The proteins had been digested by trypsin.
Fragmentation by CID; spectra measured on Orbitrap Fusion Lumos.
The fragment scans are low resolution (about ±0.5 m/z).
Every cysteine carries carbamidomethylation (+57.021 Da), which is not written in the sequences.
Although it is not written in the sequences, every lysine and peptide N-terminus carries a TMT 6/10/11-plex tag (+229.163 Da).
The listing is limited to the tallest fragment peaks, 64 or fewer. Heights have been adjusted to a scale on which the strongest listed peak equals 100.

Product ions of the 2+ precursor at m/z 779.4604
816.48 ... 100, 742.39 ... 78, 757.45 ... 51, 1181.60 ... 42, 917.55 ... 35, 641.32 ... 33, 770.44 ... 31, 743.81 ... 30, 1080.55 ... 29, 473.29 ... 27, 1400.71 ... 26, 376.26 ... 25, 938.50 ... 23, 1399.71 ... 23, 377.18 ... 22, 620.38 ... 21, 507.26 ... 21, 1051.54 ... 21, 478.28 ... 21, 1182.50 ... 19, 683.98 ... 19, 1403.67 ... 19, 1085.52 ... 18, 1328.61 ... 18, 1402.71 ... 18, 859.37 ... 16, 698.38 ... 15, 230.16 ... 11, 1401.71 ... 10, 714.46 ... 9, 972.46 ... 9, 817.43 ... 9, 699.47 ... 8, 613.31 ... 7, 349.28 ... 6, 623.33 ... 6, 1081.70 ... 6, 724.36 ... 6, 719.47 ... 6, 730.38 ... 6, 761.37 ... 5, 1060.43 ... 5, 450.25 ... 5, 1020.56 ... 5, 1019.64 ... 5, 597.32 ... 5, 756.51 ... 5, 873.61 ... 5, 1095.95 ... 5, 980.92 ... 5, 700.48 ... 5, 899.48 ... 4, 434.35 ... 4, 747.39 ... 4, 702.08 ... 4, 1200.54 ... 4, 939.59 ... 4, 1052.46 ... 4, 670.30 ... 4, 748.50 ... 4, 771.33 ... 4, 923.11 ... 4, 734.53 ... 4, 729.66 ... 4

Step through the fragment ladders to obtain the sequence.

The uncharged mass of the precursor at m/z 779.4604 (2+) is 1556.906 Da.

Here is the y series, read from the C-terminus and starting from water plus a proton (19.018):
y1 376.26: +357.24 = K(+229.16)
y2 507.26: +131.00 = M
y3 620.38: +113.12 = L/I
y4 719.47: +99.09 = V
y5 816.48: +97.01 = P
y6 917.55: +101.07 = T
y7 1080.55: +163.00 = Y
y8 1181.60: +101.05 = T
Remaining mass between the last y ion and MH+: 376.31 = F with the terminal +229.16

From the N-terminus, the b series, with one proton (1.007) as its origin:
b1 377.18: +376.17 = F with the terminal +229.16
b2 478.28: +101.10 = T
b3 641.32: +163.04 = Y
b4 742.39: +101.07 = T
b6 938.50: +196.11 = tentatively P + V, order unknown
b7 1051.54: +113.04 = L/I
What remains between the final b ion and the whole peptide (MH+, less water)? 488.36 = tentatively K(+229.16) + M, order unknown

Matched peptide: FTYTPVLMK. Calculated mass: 1556.904 Da. Caveat: nothing in these steps tells L from I.

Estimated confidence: near certain, 99%
Peak annotations: 349.28: a1; 376.26: y1; 377.18: b1; 450.25: a2; 478.28: b2; 507.26: y2; 613.31: a3; 620.38: y3; 623.33: b3-H2O; 641.32: b3; 719.47: y4; 724.36: b4-H2O; 742.39: b4; 770.44: prec-H2O++; 816.48: y5; 817.43: y5 iso1; 899.48: y6-H2O; 917.55: y6; 938.50: b6; 939.59: b6 iso1; 1051.54: b7; 1052.46: b7 iso1; 1080.55: y7; 1081.70: y7 iso1; 1181.60: y8; 1182.50: y8 iso1